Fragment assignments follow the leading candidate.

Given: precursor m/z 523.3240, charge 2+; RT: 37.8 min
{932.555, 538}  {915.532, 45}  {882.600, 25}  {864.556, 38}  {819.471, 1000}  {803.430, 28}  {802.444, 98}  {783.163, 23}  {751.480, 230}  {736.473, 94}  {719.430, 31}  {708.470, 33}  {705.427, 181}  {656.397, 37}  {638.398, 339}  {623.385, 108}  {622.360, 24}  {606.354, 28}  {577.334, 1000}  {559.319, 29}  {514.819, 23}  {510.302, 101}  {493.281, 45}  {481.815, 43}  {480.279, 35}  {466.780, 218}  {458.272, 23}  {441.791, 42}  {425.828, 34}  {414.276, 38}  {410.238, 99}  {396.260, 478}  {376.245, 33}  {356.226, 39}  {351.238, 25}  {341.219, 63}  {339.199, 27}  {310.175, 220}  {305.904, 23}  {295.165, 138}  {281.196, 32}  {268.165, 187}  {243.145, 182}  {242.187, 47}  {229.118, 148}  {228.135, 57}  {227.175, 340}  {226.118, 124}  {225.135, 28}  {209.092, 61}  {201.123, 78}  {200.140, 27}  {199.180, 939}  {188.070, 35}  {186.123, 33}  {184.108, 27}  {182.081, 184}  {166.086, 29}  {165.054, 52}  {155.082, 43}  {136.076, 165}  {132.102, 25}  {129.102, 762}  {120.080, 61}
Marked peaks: 182.081 is y1 +Y, 310.175 is y2 +K, 480.279 is y4 +GL, 577.334 is y5 +P, 705.427 is y6 +K, 819.471 is y7 +N, 410.238 is y7++, 932.555 is y8 +L, 466.780 is y8++, 227.175 is b2 +IL, 341.219 is b3 +N, 623.385 is b6 +KPG, 736.473 is b7 +L, 864.556 is b8 +K, 802.444 is y7-NH3, 915.532 is y8-NH3, 458.272 is y8-NH3++, 606.354 is b6-NH3, 199.180 is a2, 708.470 is a7, 155.082 is int. PG, 200.140 is int. LN-CO, 228.135 is int. LN, 242.187 is int. LK, 243.145 is int. NK, 268.165 is int. PGL, 356.226 is int. LNK, 396.260 is int. KPGL, 136.076 is imm Y
Potential peptides:
- ILNKPGLKY, moderate
- LLNKPGLKY, very weak
Neutral mass: 1044.633 Da

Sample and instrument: The sample under study is from Homo sapiens. Which fragmentation method? HCD.